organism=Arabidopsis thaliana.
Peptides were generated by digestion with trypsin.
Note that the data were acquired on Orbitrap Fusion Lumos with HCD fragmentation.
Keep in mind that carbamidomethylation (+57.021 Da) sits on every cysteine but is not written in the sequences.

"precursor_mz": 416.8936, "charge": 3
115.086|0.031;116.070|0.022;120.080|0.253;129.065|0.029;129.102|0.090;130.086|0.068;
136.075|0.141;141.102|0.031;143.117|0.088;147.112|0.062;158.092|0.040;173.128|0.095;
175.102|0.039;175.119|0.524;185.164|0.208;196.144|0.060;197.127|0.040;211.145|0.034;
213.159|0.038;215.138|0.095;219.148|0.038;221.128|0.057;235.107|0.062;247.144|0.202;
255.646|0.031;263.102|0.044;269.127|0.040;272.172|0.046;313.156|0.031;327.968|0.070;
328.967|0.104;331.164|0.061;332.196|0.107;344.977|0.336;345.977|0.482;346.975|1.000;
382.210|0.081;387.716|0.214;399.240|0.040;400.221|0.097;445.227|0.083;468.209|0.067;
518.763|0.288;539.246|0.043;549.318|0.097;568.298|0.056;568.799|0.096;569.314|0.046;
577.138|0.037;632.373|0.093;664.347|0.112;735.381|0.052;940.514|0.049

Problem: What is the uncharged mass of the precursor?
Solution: The expression (m/z − 1.00728) × 3 evaluates to 1247.659 Da.

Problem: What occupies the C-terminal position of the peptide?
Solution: Arginine, symbol R.

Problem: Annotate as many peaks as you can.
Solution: y1 175.119, y2 272.172, y7²⁺ 387.716, y8²⁺ 445.227, y9²⁺ 518.763, y10²⁺ 568.298, b2 213.159, y1-NH3 158.092, y5-NH3 569.314, a2 185.164, Imm-F 120.080

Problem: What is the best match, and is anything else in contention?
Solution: IVFDTSGTRPR
Confidence: 99%
Could also be: none

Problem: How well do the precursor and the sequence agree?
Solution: Calculated m/z: 416.8947; error: -2.6 ppm.